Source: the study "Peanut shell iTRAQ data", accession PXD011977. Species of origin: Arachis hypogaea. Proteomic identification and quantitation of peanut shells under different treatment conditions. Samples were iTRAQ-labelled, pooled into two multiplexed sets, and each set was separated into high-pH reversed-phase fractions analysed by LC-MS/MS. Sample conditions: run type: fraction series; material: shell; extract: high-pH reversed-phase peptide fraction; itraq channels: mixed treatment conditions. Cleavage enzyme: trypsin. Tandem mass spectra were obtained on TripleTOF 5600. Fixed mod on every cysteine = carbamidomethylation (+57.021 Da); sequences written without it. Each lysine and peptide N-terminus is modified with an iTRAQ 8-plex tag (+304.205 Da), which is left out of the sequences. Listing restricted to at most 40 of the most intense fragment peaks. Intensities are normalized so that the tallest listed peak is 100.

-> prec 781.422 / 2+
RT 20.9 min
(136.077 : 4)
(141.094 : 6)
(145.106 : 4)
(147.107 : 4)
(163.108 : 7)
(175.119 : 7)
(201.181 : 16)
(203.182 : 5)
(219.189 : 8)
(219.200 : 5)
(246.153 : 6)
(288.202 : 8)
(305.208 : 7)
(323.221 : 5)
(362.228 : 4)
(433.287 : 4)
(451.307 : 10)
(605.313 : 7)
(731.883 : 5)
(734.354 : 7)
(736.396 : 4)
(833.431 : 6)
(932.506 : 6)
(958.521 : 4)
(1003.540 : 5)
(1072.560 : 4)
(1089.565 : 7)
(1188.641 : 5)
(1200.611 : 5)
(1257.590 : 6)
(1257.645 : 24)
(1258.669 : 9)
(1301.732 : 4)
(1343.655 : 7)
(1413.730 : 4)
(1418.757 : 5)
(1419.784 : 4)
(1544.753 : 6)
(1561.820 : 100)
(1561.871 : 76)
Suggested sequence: GQDEVVAAIEAR
Confidence: fairly high
Modifications: only the fixed ones
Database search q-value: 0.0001
Neutral mass: 1560.829 Da
Residues whose order the peaks leave open: A8-E10
Fragment ions: y(1) at 175.119; y(2) at 246.153; whole tag at 305.208; b(1) at 362.228; b(3) at 605.313; b(4) at 734.354; b(5) at 833.431; b(6) at 932.506; b(7) at 1003.540; y(10) at 1072.560; y(11) at 1200.611